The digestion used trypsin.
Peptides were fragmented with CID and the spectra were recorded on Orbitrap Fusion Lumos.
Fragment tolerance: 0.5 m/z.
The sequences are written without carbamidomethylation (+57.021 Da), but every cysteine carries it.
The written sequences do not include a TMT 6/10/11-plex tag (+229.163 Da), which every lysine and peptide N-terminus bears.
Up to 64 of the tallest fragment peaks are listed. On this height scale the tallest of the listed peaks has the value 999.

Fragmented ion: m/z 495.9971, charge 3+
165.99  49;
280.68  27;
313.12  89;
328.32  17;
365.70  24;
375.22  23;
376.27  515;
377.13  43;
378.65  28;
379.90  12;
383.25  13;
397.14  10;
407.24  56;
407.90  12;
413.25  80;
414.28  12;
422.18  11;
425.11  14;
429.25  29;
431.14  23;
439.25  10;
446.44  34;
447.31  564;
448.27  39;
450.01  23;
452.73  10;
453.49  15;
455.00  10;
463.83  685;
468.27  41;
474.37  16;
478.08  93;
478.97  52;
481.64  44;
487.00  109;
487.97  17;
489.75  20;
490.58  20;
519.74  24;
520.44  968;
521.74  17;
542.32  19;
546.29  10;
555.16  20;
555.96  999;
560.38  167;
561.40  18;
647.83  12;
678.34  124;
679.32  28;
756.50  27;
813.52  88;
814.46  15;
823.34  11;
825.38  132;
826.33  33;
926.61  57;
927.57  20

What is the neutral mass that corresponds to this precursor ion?
Take the m/z, subtract 1.00728, multiply what remains by 3, and you get 1484.969 Da.

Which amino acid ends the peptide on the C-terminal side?
Lysine (K).

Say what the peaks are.
* 280.68 = y3++
* 365.70 = y5++
* 376.27 = y1
* 377.13 = y1 isotope
* 378.65 = b6++
* 407.24 = b7++
* 429.25 = y2-H2O
* 447.31 = y2
* 448.27 = y2 isotope
* 463.83 = b8++
* 520.44 = b9++
* 555.96 = b10++
* 560.38 = y3
* 561.40 = y3 isotope
* 756.50 = b6
* 813.52 = b7
* 814.46 = b7 isotope
* 926.61 = b8
* 927.57 = b8 isotope

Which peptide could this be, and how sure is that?
LASALAGLIAK
Confidence: very high, 99%

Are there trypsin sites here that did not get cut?
Count: 0.

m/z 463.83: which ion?
m/z 463.83 is labelled b8++, which refers to the first 8 residues (LASALAGL), charge 2+.

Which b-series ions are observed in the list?
b6, b7, b8, b9 and b10.

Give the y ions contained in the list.
y1, y2, y3 and y5.